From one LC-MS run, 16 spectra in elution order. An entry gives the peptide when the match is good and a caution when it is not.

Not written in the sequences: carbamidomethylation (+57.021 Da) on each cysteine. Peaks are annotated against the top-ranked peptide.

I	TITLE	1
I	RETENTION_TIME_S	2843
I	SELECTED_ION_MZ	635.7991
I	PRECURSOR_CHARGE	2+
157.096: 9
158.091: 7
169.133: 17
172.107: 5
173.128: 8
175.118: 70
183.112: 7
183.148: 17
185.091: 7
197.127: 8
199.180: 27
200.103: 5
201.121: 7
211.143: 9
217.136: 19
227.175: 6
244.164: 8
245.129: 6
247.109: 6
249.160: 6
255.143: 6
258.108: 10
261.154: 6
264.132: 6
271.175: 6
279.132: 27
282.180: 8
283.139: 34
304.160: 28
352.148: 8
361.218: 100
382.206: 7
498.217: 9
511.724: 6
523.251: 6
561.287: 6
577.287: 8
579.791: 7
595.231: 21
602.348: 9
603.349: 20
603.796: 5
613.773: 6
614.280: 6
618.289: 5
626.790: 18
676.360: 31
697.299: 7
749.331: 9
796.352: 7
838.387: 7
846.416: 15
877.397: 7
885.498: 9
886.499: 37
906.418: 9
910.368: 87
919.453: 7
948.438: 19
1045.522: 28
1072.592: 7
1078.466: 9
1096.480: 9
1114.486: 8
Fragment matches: y(1) 175.118; y(3) 361.218; y(6) 676.360; y(8) 919.453; b(2) 201.121; b(3) 352.148; b(5) 595.231; b(8) 910.368; b(10) 1096.480; y(1)-17 158.091; y(2)-17 245.129; b(2)-18 183.112; b(10)-18 1078.466; a(2) 173.128; precursor-18(2+) 626.790
Matches: {"VTEQDISDVSR, carrying a sodium ion in place of a proton (+21.982 Da) at an undetermined site": "90%"}
Precursor neutral mass: 1269.584 Da

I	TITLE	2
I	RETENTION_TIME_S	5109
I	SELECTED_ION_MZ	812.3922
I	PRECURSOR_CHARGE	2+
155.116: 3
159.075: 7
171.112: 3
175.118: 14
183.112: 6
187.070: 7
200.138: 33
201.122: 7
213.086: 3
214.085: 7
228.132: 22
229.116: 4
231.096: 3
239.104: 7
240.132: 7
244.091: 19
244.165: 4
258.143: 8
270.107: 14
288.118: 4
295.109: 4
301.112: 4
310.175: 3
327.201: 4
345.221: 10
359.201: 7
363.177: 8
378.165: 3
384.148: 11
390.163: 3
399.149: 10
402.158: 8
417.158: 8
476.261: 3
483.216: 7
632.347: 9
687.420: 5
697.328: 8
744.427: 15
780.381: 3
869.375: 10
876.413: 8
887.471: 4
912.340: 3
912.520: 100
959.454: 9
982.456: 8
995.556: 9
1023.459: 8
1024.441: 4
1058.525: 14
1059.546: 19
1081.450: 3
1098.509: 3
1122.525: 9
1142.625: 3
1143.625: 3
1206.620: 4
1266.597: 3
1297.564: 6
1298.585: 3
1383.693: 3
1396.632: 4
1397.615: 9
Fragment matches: y(1) 175.118; y(3) 345.221; y(8) 744.427; y(10) 912.520; y(11) 1059.546; y(12) 1206.620; b(2) 187.070; b(3) 288.118; b(4) 417.158; y(11)-64 995.556; y(12)-64 1142.625; b(3)-18 270.107; b(4)-18 399.149; a(2) 159.075; int TEF 378.165; y(12)-64+i 1143.625
Matches: {"DATEFM[+15.9949]PAGGTAIGIR picked at isotope +1": "90%"}
Precursor neutral mass: 1622.770 Da (M+1 peak)

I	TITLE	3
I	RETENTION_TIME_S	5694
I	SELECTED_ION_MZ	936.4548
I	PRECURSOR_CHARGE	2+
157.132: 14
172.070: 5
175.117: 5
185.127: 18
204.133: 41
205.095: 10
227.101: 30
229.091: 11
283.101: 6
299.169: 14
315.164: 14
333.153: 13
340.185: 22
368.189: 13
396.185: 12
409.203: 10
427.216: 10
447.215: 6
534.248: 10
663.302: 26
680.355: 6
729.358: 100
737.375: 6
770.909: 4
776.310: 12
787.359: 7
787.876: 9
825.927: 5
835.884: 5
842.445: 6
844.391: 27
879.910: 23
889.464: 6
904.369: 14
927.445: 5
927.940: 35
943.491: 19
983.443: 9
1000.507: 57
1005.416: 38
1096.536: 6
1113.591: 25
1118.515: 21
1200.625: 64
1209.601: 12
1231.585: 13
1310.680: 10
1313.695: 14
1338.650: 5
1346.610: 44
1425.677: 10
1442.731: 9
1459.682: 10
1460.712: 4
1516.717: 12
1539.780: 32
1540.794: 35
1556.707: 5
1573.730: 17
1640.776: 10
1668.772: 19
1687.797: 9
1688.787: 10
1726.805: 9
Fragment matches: y(2) 204.133; y(4) 447.215; y(5) 534.248; y(9) 983.443; y(11) 1209.601; y(12) 1346.610; y(13) 1459.682; y(14) 1516.717; y(15) 1573.730; y(16)(2+) 844.391; y(17)(2+) 879.910; b(2) 185.127; b(3) 299.169; b(7) 663.302; b(9) 889.464; b(13) 1338.650; b(14) 1425.677; b(16) 1668.772; y(3)-18 315.164; y(15)-17 1556.707; y(16)-17(2+) 835.884; b(5)-17 396.185; a(2) 157.132; a(16) 1640.776; precursor-18(2+) 927.445; precursor-17(2+) 927.940; int NGG 229.091
Matches: {"LANGGIDLITQGYSNEGK with a sodium ion in place of a proton (+21.982 Da) (unlocalised)": "90%"}
Precursor neutral mass: 1870.895 Da

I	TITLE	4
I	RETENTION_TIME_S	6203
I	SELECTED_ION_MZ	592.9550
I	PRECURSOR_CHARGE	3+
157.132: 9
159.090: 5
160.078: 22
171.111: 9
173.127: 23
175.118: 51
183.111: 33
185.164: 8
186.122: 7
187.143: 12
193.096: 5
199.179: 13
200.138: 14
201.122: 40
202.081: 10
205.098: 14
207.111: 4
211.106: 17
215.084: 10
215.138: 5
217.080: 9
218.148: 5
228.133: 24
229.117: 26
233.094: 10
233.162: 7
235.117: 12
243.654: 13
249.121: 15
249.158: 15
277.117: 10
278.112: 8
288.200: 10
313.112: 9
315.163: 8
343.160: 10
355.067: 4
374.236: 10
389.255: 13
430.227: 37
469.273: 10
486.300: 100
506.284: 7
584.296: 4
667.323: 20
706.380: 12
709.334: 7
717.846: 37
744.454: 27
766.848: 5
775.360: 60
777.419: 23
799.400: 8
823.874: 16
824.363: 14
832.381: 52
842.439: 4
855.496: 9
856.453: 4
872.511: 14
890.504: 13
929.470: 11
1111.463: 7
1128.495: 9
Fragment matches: no ion series assigned
Matches: none found
Precursor neutral mass: 1775.843 Da

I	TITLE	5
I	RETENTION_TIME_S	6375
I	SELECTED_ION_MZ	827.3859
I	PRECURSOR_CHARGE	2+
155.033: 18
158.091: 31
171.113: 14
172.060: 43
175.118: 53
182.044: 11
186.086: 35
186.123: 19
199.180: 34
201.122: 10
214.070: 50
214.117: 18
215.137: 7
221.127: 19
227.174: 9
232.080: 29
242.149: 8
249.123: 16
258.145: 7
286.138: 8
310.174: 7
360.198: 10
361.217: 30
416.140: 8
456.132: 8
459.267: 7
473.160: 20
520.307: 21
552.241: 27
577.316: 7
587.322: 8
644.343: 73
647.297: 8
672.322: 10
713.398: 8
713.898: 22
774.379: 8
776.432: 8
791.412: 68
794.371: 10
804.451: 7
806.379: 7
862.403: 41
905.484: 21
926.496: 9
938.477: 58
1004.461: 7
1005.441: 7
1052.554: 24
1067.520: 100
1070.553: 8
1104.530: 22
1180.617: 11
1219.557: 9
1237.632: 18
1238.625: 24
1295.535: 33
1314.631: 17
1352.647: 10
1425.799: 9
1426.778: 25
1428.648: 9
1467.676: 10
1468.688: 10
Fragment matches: y(1) 175.118; y(3) 360.198; y(4) 459.267; y(6) 587.322; y(7) 644.343; y(8) 791.412; y(9) 938.477; y(10) 1067.520; y(11) 1180.617; y(12) 1237.632; y(13) 1352.647; y(14) 1467.676; b(2) 186.086; b(4) 416.140; b(5) 473.160; y(8)-17 774.379; b(5)-17 456.132; a(2) 158.091; int GI 171.113; int VN-28 186.123; int VN 214.117; int DGI 286.138; y(12)+i 1238.625; y(14)+i 1468.688
Matches: {"NADDGIEFFGGAVNAR picked at isotope +1": "99%"}
Precursor neutral mass: 1652.757 Da (M+1 peak)

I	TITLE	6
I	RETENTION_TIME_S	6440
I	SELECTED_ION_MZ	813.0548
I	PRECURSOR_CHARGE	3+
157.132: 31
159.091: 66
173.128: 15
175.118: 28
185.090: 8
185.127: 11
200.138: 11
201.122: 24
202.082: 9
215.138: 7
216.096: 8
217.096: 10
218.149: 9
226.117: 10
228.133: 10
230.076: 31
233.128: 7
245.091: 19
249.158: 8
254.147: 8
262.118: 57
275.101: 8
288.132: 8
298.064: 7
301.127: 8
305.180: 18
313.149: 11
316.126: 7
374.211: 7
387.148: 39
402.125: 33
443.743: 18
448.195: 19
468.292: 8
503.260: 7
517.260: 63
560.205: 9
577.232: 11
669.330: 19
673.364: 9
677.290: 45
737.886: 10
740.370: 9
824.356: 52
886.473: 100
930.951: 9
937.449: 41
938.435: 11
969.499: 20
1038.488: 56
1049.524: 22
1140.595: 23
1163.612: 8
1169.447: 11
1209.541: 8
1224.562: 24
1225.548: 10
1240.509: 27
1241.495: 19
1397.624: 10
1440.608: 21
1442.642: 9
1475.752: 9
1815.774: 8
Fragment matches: y(1) 175.118; y(4) 374.211; y(5) 503.260; y(7) 673.364; y(10) 969.499; y(14)-18(2+) 669.330; b(2)-18 275.101
Matches: {"EYGLPVSDGYAVDTPQAAVEAAGR picked at isotope +1": "55%", "EYGLPVSDGYAVDTPQ[+0.9840]AAVEAAGR": "5%"}
Deamidation and a 13C precursor both add about 1 Da.
Precursor neutral mass: 2436.143 Da (M+1 peak)

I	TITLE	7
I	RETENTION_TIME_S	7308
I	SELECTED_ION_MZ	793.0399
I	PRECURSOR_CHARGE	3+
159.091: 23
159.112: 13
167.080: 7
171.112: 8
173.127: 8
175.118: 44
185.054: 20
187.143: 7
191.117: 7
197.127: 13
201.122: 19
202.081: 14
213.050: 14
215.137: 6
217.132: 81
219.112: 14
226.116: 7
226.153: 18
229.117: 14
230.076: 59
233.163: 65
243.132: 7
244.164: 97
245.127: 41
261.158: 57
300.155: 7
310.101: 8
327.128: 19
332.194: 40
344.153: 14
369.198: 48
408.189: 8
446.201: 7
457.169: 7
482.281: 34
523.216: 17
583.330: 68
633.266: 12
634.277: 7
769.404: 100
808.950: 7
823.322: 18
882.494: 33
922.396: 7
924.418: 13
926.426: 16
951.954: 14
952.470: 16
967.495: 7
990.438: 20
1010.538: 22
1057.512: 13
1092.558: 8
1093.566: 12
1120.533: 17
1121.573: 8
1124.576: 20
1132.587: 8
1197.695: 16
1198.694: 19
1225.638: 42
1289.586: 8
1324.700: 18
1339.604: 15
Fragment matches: y(1) 175.118; y(3) 369.198; y(4) 482.281; y(5) 583.330; y(6) 769.404; y(7) 882.494; y(8) 1010.538; y(9) 1124.576; y(10) 1225.638; y(11) 1324.700; y(16)(2+) 951.954; b(2) 230.076; b(3) 327.128; b(2)-17 213.050; b(3)-17 310.101; b(4)-17 457.169; a(2) 202.081; int LG 171.112; int VT-28 173.127; int TL-28 187.143; int TL-18 197.127; int VT 201.122; int TL 215.137; int PF-28 217.132; int EV 229.117; int PF 245.127; int TNQ 344.153; int PFY 408.189; int PFYD 523.216; imm(W) 159.091
Matches: {"DNPFYDNGEVTNQIWTLGHR picked at isotope +1": "99%"}
Precursor neutral mass: 2376.098 Da (M+1 peak)

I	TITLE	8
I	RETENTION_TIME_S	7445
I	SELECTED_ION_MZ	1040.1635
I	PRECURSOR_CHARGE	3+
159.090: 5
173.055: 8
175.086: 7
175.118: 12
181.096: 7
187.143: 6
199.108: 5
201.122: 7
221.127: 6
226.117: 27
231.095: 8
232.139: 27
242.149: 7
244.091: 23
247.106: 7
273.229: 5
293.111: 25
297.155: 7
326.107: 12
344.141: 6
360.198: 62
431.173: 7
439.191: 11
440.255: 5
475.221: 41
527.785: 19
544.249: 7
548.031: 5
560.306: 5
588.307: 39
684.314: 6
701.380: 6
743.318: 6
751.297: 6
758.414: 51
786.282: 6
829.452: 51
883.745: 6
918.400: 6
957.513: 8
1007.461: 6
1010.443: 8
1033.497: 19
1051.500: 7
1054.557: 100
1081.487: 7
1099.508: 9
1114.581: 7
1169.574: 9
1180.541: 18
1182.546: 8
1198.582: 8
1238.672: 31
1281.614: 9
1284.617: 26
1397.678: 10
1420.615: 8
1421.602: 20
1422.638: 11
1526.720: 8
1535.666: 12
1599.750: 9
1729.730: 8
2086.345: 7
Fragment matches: y(1) 175.118; y(2) 232.139; y(4) 360.198; y(5) 475.221; y(6) 588.307; y(8) 758.414; y(9) 829.452; y(10) 957.513; y(11) 1054.557; y(11)(2+) 527.785; y(12) 1169.574; y(13) 1284.617; y(14) 1397.678; y(15) 1526.720; b(5) 560.306; b(9) 1099.508; b(10) 1198.582; b(9)-18 1081.487; b(11)-18 1281.614; a(2) 221.127; int DG 173.055; int TP-18 181.096; int TP 199.108; int VT 201.122; int PQ 226.117; int TE 231.095; int LQ 242.149; int DGA 244.091; int EY 293.111; int PQA 297.155; int LDD 344.141
Matches: {"FTPTLQM[+15.9949]TYVTEYELDDPQAGIIDGAGR picked at isotope +1": "99%"}
Precursor neutral mass: 3117.469 Da (M+1 peak)

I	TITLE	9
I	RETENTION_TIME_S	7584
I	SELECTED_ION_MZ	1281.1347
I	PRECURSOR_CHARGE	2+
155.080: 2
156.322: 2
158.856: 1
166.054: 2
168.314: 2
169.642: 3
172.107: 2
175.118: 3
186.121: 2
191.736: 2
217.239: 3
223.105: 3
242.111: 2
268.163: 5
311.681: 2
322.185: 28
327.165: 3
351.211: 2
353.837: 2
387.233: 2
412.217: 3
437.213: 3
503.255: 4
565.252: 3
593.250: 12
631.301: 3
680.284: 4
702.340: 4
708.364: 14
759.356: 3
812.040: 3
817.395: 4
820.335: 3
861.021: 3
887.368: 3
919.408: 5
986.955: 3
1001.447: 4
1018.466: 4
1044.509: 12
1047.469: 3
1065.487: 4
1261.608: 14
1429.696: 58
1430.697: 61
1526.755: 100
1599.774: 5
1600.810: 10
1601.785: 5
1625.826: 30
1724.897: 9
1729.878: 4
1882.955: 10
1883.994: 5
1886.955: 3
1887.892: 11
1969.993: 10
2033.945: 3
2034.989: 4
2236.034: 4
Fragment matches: y(1) 175.118; y(2) 322.185; y(3) 437.213; y(6) 708.364; y(9) 1065.487; y(11) 1261.608; y(13) 1429.696; y(9)-18 1047.469; b(3)-18 242.111; int PGI 268.163; y(13)+i 1430.697
Matches: {"GTTPGIFSAEGLPAPVNQDGITDFR picked at isotope +1": "90%"}
Precursor neutral mass: 2560.255 Da (M+1 peak)

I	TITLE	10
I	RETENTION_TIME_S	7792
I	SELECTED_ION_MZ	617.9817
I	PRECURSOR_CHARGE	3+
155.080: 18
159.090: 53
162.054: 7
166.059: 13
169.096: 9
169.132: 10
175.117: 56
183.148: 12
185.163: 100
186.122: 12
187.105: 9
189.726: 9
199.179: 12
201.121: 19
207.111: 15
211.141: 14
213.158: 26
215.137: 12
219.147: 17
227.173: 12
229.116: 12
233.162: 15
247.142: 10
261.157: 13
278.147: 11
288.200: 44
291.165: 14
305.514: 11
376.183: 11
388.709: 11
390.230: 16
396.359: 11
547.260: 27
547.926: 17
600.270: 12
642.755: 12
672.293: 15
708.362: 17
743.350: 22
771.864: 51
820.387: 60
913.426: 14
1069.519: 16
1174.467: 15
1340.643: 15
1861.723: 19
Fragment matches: y(3) 291.165; y(4) 390.230; y(6) 672.293; y(8) 913.426; y(10) 1069.519; y(13)(2+) 743.350; y(14)(2+) 771.864; y(15)(2+) 820.387; y(15)(3+) 547.260; b(2) 213.158; y(4)-17(2+) 187.105; a(2) 185.163; int PG 155.080; int IP-28 183.148; int IP 211.141; imm(W) 159.090
Matches: {"VIPGWTEGVQLMEVGSK + a sodium ion in place of a proton (+21.982 Da) (site open)": "90%"}
Precursor neutral mass: 1850.923 Da

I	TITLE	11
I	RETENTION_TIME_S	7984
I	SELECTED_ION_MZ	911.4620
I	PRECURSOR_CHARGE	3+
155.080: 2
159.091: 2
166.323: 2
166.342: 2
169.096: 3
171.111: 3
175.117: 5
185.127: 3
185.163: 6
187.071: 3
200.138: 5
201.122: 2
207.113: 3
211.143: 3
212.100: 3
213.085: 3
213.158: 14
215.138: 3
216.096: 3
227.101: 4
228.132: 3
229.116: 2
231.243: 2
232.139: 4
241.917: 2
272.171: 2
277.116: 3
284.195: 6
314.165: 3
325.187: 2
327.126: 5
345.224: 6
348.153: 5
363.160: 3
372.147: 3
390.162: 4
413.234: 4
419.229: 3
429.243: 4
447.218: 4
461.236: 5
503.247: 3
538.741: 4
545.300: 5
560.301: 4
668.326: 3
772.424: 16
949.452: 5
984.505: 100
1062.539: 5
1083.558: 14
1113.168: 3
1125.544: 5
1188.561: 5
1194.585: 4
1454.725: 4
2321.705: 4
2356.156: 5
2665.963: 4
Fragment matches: y(1) 175.117; y(2) 232.139; y(3) 345.224; y(5) 545.300; y(7) 772.424; y(9) 984.505; y(10) 1083.558; y(13) 1454.725; b(2) 213.158; b(3) 284.195; b(4) 413.234; b(5) 560.301; b(8) 949.452; b(9) 1062.539; y(11)-17 1194.585; a(2) 185.163; int LG 171.111; int LA 185.127; int QV-28 200.138; int LS 201.122; int PD 213.085; int SQ 216.096; int PE 227.101; int QV 228.132; int EF 277.116; int PDN 327.126; int AEF 348.153; int QDQ 372.147; int PEY 390.162; int LAEF 461.236; int PEYL 503.247
Matches: {"VLAEFPEYLSQDQQVPDNLAELGR picked at isotope +1": "98%"}
Precursor neutral mass: 2731.364 Da (M+1 peak)

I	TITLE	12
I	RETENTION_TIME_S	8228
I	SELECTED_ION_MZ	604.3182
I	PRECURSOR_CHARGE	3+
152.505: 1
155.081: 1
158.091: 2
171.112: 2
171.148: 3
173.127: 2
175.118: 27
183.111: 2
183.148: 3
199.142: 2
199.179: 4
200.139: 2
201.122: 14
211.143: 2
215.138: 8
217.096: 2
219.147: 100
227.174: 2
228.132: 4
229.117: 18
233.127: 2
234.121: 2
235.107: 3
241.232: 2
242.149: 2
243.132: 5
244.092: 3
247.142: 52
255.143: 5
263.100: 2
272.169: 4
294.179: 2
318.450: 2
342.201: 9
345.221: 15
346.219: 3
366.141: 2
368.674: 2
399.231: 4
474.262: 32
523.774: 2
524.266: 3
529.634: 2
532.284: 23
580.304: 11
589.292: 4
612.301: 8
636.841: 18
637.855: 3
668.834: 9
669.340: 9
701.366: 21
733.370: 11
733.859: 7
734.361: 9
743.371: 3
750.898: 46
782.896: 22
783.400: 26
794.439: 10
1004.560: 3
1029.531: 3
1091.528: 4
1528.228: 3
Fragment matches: y(1) 175.118; y(3) 345.221; y(4) 474.262; y(5) 589.292; y(6)(2+) 368.674; y(13)(2+) 733.370; y(14)(2+) 782.896; b(2) 247.142; b(3) 346.219; b(7) 794.439; b(9) 1004.560; y(1)-17 158.091; y(13)-64(2+) 701.366; y(14)-64(2+) 750.898; a(2) 219.147; int GL 171.112; int VV-28 171.148; int PI-28 183.148; int VV 199.142; int LI-28 199.179; int PI 211.143; int LI 227.174; y(14)(2+)+i 783.400
Matches: {"FVVELIAPIAM[+15.9949]DEGLR and a sodium ion in place of a proton (+21.982 Da), position not fixed by the fragments": "90%"}
Precursor neutral mass: 1809.933 Da

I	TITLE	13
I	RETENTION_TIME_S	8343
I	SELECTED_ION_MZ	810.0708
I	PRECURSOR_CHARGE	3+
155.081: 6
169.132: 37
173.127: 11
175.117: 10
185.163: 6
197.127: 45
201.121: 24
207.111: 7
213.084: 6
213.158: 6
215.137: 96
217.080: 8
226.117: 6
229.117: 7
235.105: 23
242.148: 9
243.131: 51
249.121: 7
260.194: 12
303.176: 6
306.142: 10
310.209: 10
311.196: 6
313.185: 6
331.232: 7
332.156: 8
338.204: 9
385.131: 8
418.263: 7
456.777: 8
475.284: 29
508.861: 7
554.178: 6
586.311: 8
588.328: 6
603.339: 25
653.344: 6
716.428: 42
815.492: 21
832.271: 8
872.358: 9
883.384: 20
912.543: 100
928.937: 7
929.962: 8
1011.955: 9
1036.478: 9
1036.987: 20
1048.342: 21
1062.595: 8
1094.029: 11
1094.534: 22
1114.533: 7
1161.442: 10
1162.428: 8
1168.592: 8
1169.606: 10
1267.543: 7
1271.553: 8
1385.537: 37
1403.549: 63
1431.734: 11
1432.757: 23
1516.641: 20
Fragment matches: y(2) 260.194; y(3) 331.232; y(4) 418.263; y(5) 475.284; y(6) 603.339; y(7) 716.428; y(8) 815.492; y(9) 912.543; y(9)(2+) 456.777; y(14) 1431.734; y(19)(2+) 1036.987; b(2) 243.131; b(12) 1403.549; b(13) 1516.641; y(4)-17(2+) 201.121; y(6)-17 586.311; b(3)-18 338.204; b(12)-18 1385.537; a(2) 215.137; int PG 155.081; int PV-28 169.132; int VI-28 185.163; int PV 197.127; int VI 213.158; int SE 217.080; int DL 229.117; int IQ 242.148; int LPV 310.209
Matches: {"ELLSEYDFPGDDLPVIQGSALK and a sodium ion in place of a proton (+21.982 Da), position not fixed by the fragments": "90%"}
Precursor neutral mass: 2427.191 Da

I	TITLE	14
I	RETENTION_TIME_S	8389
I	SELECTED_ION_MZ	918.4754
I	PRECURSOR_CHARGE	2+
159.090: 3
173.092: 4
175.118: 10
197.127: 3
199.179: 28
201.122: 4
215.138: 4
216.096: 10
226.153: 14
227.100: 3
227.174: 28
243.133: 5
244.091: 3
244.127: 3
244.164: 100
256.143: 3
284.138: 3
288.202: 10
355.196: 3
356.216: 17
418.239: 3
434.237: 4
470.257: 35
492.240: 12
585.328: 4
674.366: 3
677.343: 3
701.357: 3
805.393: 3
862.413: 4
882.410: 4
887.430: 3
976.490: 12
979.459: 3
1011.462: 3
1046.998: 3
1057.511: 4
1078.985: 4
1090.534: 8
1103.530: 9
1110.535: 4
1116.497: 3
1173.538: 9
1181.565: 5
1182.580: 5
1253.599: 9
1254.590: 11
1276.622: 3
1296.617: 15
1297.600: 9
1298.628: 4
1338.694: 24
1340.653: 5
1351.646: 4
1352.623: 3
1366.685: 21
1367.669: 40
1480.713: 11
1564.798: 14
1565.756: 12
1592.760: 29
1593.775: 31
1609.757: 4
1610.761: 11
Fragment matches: y(2) 244.164; y(4) 470.257; y(9) 1110.535; y(10) 1181.565; y(11) 1296.617; y(13) 1480.713; y(14) 1609.757; y(14)(2+) 805.393; b(2) 227.174; b(3) 356.216; b(9) 976.490; b(10) 1090.534; b(11) 1253.599; b(12) 1366.685; b(14) 1592.760; y(2)-18 226.153; y(3)-18 355.196; y(8)-18 979.459; a(2) 199.179; int LE-28 215.138; int PE 227.100; int LE 243.133; b(14)+i 1593.775
Matches: {"ILELADALDNYIPEPK with a sodium ion in place of a proton (+21.982 Da) (unlocalised)": "90%"}
Precursor neutral mass: 1834.936 Da

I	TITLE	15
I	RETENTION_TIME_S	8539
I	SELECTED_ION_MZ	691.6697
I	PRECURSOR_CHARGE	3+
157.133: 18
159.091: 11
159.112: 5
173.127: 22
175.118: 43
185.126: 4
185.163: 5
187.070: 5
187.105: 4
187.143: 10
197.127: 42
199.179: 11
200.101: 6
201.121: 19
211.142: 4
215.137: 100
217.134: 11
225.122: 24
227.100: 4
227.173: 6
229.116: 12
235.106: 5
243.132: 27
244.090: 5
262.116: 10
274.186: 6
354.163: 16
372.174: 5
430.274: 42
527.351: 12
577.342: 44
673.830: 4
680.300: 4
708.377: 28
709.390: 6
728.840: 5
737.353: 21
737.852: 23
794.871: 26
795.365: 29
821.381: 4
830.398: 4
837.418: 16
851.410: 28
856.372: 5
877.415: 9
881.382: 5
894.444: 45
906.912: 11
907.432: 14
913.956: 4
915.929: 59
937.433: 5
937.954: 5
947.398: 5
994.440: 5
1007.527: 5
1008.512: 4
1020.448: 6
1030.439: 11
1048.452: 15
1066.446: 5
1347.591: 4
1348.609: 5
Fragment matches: y(1) 175.118; y(2) 274.186; y(4) 430.274; y(5) 577.342; y(6) 708.377; y(7) 837.418; y(8) 894.444; y(9) 1007.527; y(15)(2+) 794.871; y(16)(2+) 851.410; y(17)(2+) 915.929; b(2) 243.132; b(3) 372.174; y(8)-17 877.415; b(2)-18 225.122; b(3)-18 354.163; b(9)-18 947.398; b(10)-18 1048.452; b(13)-18 1347.591; a(2) 215.137; int GE 187.070; int QA 200.101; y(15)(2+)+i 795.365
Matches: {"EIELDQASGTLGEMFGVVR with a sodium ion in place of a proton (+21.982 Da) (unlocalised)": "90%"}
Precursor neutral mass: 2071.987 Da

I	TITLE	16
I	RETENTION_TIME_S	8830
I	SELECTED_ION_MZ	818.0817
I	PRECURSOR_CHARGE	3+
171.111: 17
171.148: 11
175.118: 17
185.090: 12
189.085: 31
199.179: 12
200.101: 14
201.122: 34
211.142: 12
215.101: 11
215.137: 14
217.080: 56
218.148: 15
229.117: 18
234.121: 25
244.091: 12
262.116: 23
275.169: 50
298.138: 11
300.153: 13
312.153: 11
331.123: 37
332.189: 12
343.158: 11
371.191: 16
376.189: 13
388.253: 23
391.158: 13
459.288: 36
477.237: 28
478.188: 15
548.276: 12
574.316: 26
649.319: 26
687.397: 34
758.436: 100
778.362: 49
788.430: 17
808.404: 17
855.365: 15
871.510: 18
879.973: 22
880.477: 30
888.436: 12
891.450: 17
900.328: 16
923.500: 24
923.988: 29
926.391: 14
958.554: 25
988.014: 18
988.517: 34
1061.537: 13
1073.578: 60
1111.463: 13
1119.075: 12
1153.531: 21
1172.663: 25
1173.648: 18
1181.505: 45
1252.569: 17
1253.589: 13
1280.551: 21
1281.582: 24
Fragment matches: no ion series assigned
Matches: unknown
Precursor neutral mass: 2451.223 Da

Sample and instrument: Protease for the digest: trypsin. Spectra were recorded on Q Exactive using HCD fragmentation.